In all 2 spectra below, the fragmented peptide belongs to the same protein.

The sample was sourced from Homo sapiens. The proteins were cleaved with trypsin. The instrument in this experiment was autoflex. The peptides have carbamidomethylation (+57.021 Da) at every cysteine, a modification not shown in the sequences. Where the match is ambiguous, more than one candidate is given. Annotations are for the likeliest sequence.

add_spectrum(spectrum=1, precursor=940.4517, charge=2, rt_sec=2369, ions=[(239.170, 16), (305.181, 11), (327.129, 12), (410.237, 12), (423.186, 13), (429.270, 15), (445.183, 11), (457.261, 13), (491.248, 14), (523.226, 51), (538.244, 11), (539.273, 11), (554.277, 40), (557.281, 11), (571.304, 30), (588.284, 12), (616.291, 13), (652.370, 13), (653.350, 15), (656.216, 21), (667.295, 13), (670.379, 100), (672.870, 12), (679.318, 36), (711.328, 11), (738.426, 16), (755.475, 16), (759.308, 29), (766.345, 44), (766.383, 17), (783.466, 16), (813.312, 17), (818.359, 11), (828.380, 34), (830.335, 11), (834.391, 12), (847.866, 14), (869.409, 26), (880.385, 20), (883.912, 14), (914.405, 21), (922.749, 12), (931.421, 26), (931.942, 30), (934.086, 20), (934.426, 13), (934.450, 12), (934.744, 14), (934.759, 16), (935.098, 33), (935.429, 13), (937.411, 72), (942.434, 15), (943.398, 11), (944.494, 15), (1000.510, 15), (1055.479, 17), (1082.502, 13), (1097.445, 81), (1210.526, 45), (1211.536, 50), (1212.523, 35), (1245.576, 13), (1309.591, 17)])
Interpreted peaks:
a4+ 429.270
internal-ICGN 445.183
b4+ 457.261
y4+ 523.226
b5-NH3+ 554.277
b5+ 571.304
b6-H2O+ 652.370
b6-NH3+ 653.350
b6+ 670.379
y6+ 679.318
y7+ 766.345
b7+ 783.466
y15-H2O++ 818.359
y8+ 880.385
y16++ 883.912
prec-NH3++ 931.942
y9+ 937.411
b9+ 1000.510
y10+ 1097.445
y11+ 1210.526
y11+ iso1 1211.536
y12+ 1309.591
Likeliest peptide: ILTENVICGNSGVTCSR
ID confidence: 0.99
Next best: none

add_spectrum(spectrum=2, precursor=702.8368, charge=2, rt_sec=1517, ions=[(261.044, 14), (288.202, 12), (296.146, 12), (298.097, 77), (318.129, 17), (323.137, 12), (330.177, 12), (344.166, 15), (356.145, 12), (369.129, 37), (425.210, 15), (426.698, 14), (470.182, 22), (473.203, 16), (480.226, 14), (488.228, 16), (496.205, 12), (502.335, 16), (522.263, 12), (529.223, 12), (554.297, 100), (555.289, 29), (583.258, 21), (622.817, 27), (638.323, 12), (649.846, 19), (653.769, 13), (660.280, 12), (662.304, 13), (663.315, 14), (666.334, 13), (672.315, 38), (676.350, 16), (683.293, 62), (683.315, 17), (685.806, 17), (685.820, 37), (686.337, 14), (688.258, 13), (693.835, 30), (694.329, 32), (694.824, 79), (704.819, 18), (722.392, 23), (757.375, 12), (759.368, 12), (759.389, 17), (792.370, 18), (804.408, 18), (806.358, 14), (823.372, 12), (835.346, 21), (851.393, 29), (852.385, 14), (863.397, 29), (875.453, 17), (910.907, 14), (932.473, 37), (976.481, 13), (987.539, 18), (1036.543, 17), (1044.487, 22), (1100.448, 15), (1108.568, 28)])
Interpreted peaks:
b2+ 298.097
b3+ 369.129
b4+ 470.182
y4+ 554.297
y11++ 622.817
b6+ 683.293
prec-H2O++ 693.835
prec-NH3++ 694.329
y6+ 722.392
b8+ 851.393
y9+ 1036.543
Likeliest peptide: CHATVNPAPFYK
ID confidence: 0.99
Next best: none
Likely interfering peptide: DDLQGAQSEIEAK (2+, m/z 702.34): b5+ 529.223, y6+ 676.350, y7+ 804.408, y9+ 932.473

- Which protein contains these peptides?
  Mucin-6 (MUC6, Q6W4X9).